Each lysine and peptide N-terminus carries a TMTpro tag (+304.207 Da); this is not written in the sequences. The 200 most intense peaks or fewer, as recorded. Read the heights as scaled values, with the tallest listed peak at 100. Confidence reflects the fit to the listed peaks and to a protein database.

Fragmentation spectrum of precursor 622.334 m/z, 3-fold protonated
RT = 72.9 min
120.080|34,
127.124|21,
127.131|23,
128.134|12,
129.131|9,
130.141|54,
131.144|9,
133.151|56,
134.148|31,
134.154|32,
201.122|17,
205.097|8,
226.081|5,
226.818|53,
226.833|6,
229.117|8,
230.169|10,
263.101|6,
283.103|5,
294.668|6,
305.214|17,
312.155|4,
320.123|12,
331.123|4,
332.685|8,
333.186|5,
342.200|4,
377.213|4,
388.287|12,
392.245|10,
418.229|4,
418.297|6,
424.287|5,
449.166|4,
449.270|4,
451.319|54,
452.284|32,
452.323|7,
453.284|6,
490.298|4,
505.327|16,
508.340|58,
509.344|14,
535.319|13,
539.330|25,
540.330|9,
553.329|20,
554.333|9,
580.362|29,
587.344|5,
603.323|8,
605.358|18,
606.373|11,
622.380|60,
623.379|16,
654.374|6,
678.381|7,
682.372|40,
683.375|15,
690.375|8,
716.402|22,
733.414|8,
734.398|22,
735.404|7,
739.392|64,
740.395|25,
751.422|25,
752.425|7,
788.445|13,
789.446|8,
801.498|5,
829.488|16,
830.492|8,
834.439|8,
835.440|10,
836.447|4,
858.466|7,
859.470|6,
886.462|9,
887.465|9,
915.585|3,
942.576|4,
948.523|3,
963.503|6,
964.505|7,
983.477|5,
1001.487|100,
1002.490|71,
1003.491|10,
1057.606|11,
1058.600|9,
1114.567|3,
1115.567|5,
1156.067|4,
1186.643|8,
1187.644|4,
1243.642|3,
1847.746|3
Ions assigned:
- 451.319: y1 +K
- 508.340: y2 +G
- 751.422: y4 +EN
- 452.284: b1 +F
- 553.329: b2 +T
- 682.372: b3 +E
- 739.392: b4 +G
- 886.462: b5 +F
- 1001.487: b6 +D
- 1114.567: b7 +I
- 605.358: y3-NH3
- 733.414: y4-H2O
- 734.398: y4-NH3
- 535.319: b2-H2O
- 983.477: b6-H2O
- 424.287: a1
- 654.374: a3
- 858.466: a5
- 201.122: internal-DI-CO
- 205.097: internal-GF
- 229.117: internal-DI
- 263.101: internal-FD
- 320.123: internal-GFD
- 449.166: internal-EGFD
- 120.080: F immonium
- 305.214: tag ion
- 127.124: tag reporter
- 127.131: tag reporter
- 128.134: tag reporter
- 129.131: tag reporter
- 130.141: tag reporter
- 131.144: tag reporter
- 133.151: tag reporter
- 134.148: tag reporter
- 134.154: tag reporter
- 452.323: y1+i
- 453.284: b1+i
- 509.344: y2+i
- 554.333: b2+i
- 683.375: b3+i
- 735.404: y4-NH3+i
- 740.395: b4+i
- 752.425: y4+i
- 859.470: a5+i
- 887.465: b5+i
- 1002.490: b6+i
- 1003.491: b6+2i
Suggested sequence: FTEGFDIENGK, probability 99%
PTMs: only the fixed ones
Chemical formula: C72[13C]14H131N15[15N]4O26
Calculated mass: 1863.9864 Da
Backbone bonds with an ion: 9 of 10
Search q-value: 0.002
Stretches of unproven order: E8-N9

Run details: Proteolysis: trypsin. The instrument was Orbitrap Fusion Lumos.